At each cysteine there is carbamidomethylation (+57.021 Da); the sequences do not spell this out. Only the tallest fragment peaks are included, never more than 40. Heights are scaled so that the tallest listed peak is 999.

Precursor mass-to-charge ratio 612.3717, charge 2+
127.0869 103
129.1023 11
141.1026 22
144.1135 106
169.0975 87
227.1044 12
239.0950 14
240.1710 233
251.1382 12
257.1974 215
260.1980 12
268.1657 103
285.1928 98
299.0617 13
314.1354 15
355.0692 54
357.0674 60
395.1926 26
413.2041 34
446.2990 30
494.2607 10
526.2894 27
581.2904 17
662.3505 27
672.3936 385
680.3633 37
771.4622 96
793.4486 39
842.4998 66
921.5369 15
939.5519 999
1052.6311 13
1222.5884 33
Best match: (carb)-KLPAVPESVLK [85%]; something else [15%]
Molecular formula: C56H98N14O16
Calculated mass: 1222.7285 Da
Matched intensity: 78%
Bond coverage: 7 of 10
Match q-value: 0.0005
Order not fixed by the main ion series: P6-E7, S8-V9, L10-K11
Assignments: {"129.1023": "y1-H2O", "141.1026": "int(PA-CO)", "144.1135": "a1", "169.0975": "int(PA)", "227.1044": "int(PE)", "257.1974": "a2", "260.1980": "y2", "268.1657": "b2-NH3", "285.1928": "b2", "314.1354": "int(PES)", "413.2041": "int(VPES)", "446.2990": "y4", "494.2607": "int(PAVPE)", "526.2894": "int(PESVL)", "581.2904": "int(PAVPES)", "672.3936": "y6", "771.4622": "y7", "842.4998": "y8", "921.5369": "y9-H2O", "939.5519": "y9", "1052.6311": "y10"}

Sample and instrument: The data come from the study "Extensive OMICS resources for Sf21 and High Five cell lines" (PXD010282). Species in the dataset: Spodoptera frugiperda and Trichoplusia ni. The sample: strain: High Five; material: cells; extract: tryptic peptides, high pH reversed-phase prefractionated; method: MaxQuant Andromeda peak list, HCD FTMS. Protein digestion was performed with trypsin. These are deconvoluted peaks, so an ion of higher charge, the precursor included, can appear at its 1+ m/z.